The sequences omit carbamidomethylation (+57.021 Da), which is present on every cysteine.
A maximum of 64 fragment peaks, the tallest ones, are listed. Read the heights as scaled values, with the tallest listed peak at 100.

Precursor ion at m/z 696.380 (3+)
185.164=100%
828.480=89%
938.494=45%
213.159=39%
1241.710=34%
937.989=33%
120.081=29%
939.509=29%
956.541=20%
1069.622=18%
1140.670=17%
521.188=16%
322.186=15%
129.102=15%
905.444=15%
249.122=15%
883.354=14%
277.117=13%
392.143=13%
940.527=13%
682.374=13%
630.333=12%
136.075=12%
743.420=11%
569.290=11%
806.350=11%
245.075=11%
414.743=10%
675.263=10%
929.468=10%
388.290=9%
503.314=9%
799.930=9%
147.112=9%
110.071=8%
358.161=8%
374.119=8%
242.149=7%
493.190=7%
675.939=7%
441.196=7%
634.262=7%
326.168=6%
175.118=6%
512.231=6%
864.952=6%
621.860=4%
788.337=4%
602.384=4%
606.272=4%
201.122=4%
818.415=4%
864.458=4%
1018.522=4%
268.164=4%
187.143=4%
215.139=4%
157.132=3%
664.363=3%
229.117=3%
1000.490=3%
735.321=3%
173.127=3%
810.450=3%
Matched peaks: 147.112 (y(1)) | 388.290 (y(3)) | 503.314 (y(4)) | 602.384 (y(5)) | 828.480 (y(7)) | 414.743 (y(7)^2+) | 956.541 (y(8)) | 1069.622 (y(9)) | 1140.670 (y(10)) | 1241.710 (y(11)) | 799.930 (y(14)^2+) | 864.458 (y(15)^2+) | 937.989 (y(16)^2+) | 213.159 (b(2)) | 129.102 (y(1)-H2O) | 939.509 (y(8)-NH3) | 929.468 (b(8)-H2O) | 1000.490 (b(9)-H2O) | 185.164 (a(2)) | 187.143 (internal IT-CO) | 201.122 (internal EV-CO) | 215.139 (internal IT) | 229.117 (internal EV) | 242.149 (internal LQ) | 245.075 (internal ED) | 249.122 (internal FE-CO) | 277.117 (internal FE) | 326.168 (internal PEV) | 358.161 (internal DEI) | 374.119 (internal EDE) | 392.143 (internal FED) | 441.196 (internal PEVD) | 521.188 (internal FEDE) | 569.290 (internal PEVDK) | 682.374 (internal PEVDKL) | 120.081 (Imm-F) | 938.494 (y(16)^2+ iso1)
Top candidate: LVFEDEITALQPEVDKLK
ID confidence: 0.99
Calculated monoisotopic mass: 2086.1198 Da
Explained intensity: 77%
Protein: 5'-nucleotidase (NT5E, P21589)
Species: Homo sapiens
Order not fixed by the main ion series: L1-V2, D5-I7, P12-E13, K16-L17

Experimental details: The sample was prepared from Homo sapiens. Fragmentation method: HCD.